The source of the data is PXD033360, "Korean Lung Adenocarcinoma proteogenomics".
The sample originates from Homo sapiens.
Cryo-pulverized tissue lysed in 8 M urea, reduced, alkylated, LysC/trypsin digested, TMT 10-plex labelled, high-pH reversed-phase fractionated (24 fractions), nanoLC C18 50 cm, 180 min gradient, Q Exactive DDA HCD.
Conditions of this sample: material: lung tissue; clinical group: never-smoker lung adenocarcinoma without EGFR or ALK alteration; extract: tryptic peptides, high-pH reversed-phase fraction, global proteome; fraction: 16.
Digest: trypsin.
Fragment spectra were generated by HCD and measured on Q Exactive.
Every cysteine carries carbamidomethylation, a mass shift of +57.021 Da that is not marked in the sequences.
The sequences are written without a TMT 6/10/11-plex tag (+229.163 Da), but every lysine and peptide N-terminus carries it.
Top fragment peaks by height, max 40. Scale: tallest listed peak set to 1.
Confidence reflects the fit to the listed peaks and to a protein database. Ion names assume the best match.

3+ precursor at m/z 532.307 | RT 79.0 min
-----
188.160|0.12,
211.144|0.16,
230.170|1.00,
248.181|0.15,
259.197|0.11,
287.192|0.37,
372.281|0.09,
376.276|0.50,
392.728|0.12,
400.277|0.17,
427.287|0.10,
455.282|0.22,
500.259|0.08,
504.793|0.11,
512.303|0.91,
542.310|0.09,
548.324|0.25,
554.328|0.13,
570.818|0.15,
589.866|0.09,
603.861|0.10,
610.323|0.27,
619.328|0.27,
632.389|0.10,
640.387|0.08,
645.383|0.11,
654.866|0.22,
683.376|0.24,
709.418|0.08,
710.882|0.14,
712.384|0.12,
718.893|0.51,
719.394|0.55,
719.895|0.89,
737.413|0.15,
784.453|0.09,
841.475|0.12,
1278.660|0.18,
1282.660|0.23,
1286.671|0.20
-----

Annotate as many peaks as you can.
y1 +K 376.276, y3 +GD 548.324, y8(2+) 542.310, y9(2+) +G 570.818, y11(2+) +PA 654.866, b1 +G 287.192, b3 +PA 455.282, b4 +G 512.303, b6 +PQ 737.413, b11(2+) 610.323, y5-NH3 784.453, y5-NH3(2+) 392.728, y6-NH3 841.475, a1 259.197, a3 427.287, a6 709.418, intact tag 230.170

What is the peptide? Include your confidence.
GPAGPQGPRGDK (95%)

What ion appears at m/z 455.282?
You are looking at b3 at m/z 455.282, which corresponds to the first 3 residues (GPA), charge 1+.